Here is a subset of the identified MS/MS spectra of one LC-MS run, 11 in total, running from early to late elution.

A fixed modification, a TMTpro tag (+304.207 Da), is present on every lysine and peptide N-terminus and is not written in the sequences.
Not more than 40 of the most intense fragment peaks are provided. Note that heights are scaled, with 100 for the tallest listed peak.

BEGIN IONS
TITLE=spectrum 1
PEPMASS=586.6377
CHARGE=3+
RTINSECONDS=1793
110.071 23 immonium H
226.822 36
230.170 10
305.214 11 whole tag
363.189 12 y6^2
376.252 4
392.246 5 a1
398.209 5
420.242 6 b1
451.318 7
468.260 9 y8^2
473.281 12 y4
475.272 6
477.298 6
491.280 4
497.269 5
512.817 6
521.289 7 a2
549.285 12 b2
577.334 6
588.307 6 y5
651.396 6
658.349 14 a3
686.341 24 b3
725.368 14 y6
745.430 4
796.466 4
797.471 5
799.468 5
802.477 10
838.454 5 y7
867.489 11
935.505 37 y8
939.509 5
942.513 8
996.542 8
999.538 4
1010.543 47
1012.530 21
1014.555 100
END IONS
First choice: DEHHPLHDLNAR (99%)
Chemical formula: C69[13C]7H117N23[15N]2O23 | Bond coverage: 8 of 11

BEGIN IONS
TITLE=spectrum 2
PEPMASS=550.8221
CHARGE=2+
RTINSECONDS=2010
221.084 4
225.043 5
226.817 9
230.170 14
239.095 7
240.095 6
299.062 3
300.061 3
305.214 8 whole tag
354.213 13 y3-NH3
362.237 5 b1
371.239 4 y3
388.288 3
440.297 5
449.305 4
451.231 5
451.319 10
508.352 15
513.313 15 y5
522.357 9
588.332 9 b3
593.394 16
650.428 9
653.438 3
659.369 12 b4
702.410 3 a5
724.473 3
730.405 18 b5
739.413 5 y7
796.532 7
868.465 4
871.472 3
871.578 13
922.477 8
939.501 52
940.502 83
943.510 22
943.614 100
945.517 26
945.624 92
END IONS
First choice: GPEAAPVR (90%)
Chemical formula: C42[13C]7H82N12[15N]2O14 | Bond coverage: 4 of 7

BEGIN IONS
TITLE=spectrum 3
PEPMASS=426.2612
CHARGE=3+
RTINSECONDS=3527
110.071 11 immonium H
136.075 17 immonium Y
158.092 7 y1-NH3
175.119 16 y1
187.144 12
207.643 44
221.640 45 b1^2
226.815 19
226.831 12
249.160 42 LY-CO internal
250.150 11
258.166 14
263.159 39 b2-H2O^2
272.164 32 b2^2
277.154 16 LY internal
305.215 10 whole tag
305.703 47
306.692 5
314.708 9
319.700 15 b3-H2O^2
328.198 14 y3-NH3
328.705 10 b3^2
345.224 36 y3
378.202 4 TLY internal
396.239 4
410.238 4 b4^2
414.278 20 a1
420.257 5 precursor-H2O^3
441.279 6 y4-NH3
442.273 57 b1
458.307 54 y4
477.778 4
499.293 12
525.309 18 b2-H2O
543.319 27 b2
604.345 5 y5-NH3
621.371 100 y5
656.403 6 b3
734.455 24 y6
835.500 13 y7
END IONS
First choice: HTLYLLGR (99%)
Chemical formula: C53[13C]7H98N14[15N]2O14 | Bond coverage: 6 of 7

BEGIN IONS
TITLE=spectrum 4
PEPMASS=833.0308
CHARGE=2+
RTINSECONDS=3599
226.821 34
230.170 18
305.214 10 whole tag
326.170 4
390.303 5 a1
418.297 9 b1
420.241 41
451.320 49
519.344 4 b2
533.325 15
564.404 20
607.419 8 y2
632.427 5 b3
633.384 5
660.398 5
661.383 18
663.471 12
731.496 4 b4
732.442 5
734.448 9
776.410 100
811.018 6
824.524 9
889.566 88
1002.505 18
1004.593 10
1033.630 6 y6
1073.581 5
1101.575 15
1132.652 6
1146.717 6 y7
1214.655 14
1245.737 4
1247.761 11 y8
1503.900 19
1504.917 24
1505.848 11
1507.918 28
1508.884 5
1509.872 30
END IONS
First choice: LTIVTPEKR (90%)
Chemical formula: C63[13C]14H135N15[15N]4O20 | Bond coverage: 5 of 8
Another precursor seems to contribute: DIQDPEVIK [z=2] - y1 451.320, b2 533.325, y2 564.404, b3 661.383, y3 663.471, b4 776.410, y5 889.566, b6 1002.505, y6 1004.593, b7 1101.575, y7 1132.652, b8 1214.655, y8 1245.737

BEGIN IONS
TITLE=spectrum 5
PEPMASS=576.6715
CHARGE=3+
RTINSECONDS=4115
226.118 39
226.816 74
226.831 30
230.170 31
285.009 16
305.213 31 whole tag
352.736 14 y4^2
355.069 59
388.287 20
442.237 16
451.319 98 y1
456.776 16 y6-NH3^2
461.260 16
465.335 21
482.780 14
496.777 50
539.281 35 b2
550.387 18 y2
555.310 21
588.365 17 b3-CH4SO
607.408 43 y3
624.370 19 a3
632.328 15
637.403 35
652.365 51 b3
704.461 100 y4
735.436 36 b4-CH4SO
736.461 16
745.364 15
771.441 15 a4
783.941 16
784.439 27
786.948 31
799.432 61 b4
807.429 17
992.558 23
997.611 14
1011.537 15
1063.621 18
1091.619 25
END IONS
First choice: M(ox)SLFPQPGVK (99%)
Chemical formula: C67[13C]14H132N14[15N]4O20S | Bond coverage: 7 of 9

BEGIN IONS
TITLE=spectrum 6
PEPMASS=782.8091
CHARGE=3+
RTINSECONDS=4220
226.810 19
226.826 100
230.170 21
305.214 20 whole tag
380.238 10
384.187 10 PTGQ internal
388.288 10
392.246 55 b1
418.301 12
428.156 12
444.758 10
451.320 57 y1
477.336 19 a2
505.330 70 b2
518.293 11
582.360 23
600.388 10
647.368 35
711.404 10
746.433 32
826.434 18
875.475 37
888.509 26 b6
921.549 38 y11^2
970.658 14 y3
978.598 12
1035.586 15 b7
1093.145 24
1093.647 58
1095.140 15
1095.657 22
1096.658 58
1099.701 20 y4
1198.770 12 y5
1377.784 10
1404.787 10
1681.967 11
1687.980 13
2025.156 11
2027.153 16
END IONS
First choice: SIPTGQFLVESKK (99%)
Chemical formula: C89[13C]21H183N19[15N]6O29 | Bond coverage: 8 of 12

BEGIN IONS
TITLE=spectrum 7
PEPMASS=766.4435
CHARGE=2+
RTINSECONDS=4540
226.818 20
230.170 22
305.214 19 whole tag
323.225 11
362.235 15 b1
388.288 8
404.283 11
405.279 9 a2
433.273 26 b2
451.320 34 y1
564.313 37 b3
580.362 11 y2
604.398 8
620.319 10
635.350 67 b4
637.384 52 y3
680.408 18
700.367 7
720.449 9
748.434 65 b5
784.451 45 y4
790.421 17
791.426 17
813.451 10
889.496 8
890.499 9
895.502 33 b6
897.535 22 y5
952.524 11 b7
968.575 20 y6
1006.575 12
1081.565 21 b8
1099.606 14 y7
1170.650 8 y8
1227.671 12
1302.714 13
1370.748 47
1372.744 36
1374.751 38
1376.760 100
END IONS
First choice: GAMALFGEK (99%)
Chemical formula: C57[13C]14H116N12[15N]4O18S | Bond coverage: 8 of 8
Another precursor seems to contribute: GEEVAVLTDAPEVPPPITR [z=3] - b3 620.319, y6 680.408, b5 790.421, b6 889.496

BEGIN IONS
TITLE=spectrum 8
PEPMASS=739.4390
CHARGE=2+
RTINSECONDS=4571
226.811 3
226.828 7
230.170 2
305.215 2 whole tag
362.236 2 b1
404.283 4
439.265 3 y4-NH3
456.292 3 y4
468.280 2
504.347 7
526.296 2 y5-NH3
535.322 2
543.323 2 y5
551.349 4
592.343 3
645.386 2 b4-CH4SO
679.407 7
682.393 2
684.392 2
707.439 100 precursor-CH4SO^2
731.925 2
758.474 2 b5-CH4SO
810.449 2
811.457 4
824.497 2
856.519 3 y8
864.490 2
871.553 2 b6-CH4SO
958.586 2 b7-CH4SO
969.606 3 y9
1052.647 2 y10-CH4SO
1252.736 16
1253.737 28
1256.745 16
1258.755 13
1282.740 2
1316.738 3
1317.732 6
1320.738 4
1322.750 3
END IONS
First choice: GM(ox)ISILSPLAR (90%)
Chemical formula: C59[13C]7H117N15[15N]2O18S | Bond coverage: 5 of 10

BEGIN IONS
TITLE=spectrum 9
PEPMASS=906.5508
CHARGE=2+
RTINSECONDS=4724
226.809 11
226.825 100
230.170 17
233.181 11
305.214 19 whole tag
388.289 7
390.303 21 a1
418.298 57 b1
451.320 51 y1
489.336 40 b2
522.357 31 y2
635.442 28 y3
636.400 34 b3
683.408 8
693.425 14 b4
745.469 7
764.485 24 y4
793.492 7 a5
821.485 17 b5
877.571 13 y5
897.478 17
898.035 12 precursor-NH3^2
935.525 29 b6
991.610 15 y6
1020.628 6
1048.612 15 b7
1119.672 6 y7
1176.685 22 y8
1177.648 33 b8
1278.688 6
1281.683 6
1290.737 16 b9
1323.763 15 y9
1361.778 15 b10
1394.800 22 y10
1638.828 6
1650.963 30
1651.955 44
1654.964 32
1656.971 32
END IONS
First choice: LAFGQNIELAK (99%)
Chemical formula: C71[13C]14H140N16[15N]4O22 | Bond coverage: 10 of 10

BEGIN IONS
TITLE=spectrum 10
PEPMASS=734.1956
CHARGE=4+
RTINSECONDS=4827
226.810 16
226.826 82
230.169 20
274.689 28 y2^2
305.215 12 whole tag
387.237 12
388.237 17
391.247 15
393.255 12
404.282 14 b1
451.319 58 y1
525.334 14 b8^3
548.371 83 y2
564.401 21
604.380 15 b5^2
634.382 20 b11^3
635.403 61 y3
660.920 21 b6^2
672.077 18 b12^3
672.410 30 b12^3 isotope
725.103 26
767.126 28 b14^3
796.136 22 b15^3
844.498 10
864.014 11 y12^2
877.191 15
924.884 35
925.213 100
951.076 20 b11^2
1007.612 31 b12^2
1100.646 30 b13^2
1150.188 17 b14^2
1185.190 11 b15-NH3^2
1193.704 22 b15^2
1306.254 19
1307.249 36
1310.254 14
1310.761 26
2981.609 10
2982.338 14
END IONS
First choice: VLKEELPRPTELWVSPK (99%)
Chemical formula: C118[13C]21H228N26[15N]6O35 | Bond coverage: 10 of 16

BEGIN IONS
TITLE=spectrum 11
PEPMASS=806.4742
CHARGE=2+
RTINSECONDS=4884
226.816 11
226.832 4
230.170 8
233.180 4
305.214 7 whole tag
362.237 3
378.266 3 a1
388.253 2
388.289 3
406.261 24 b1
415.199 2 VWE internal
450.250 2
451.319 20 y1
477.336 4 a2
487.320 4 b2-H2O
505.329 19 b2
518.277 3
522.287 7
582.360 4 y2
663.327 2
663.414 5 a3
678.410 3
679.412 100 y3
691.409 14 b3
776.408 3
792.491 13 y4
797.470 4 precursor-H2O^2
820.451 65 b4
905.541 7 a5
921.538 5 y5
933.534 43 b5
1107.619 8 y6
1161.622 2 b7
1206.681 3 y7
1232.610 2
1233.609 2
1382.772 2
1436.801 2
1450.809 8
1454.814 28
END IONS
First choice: TVWEIPMK (99%)
Chemical formula: C63[13C]14H124N12[15N]4O18S | Bond coverage: 7 of 7

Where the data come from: The sample derives from Bdellovibrio bacteriovorus HD100. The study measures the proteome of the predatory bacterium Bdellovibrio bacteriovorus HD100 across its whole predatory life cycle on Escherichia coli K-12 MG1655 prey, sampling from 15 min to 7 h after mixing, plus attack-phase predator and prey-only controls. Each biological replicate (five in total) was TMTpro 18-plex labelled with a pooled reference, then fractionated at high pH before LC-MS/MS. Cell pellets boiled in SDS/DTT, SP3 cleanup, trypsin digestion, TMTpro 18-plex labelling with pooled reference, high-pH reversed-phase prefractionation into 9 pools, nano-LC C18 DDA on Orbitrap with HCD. Experimental condition: strain: HD100 and K-12 MG1655; material: cell pellet; genotype: wild type; medium: Ca/HEPES buffer. Digestion of the proteins employed trypsin. The experiment used Orbitrap Fusion Lumos as its mass spectrometer.